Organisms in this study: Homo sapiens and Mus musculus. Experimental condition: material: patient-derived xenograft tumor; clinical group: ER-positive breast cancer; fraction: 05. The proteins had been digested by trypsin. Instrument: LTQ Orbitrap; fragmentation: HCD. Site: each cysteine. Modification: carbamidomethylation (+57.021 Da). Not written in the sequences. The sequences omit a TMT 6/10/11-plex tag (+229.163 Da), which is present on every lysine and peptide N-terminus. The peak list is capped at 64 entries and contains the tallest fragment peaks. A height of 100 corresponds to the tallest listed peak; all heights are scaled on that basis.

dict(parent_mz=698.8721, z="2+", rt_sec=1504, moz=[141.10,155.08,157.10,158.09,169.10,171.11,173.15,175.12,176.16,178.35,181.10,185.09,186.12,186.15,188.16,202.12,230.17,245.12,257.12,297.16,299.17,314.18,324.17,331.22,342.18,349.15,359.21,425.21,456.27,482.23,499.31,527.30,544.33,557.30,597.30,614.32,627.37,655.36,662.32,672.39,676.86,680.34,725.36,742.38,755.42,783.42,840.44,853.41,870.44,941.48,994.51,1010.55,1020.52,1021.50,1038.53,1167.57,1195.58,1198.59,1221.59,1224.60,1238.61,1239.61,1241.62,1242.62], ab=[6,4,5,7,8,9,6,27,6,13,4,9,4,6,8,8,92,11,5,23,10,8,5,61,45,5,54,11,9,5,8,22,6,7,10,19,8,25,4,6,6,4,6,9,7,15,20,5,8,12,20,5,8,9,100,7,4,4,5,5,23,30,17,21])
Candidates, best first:
1. EPAQQGPTPSR	almost certain
Modifications: only the fixed ones
Theoretical neutral mass: 1395.7309 Da
Precursor error: -0.9 ppm
Explained intensity: 73%
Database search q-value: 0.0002
Protein match: Rho guanine nucleotide exchange factor 11 (ARHGEF11, O15085)
Location: 1101-1111
Annotated peaks:
1038.53: b8
230.17: tag ion
331.22: a1
359.21: b1
342.18: y3-NH3
175.12: y1
655.36: b4
297.16: internal-PAQ
527.30: b3
840.44: b6
614.32: y6
783.42: b5
941.48: y9
245.12: y2-NH3
425.21: internal-PAQQ
597.30: y6-NH3
1021.50: b8-NH3
742.38: y7
185.09: internal-PS
456.27: b2
627.37: a4
870.44: y8
499.31: a3
169.10: internal-PA
1020.52: b8-H2O
557.30: y5
755.42: a5
158.09: y1-NH3
725.36: y7-NH3
141.10: internal-PA-CO
257.12: internal-QQ
482.23: internal-PAQQG
1010.55: a8
853.41: y8-NH3
157.10: internal-PS-CO
155.08: internal-GP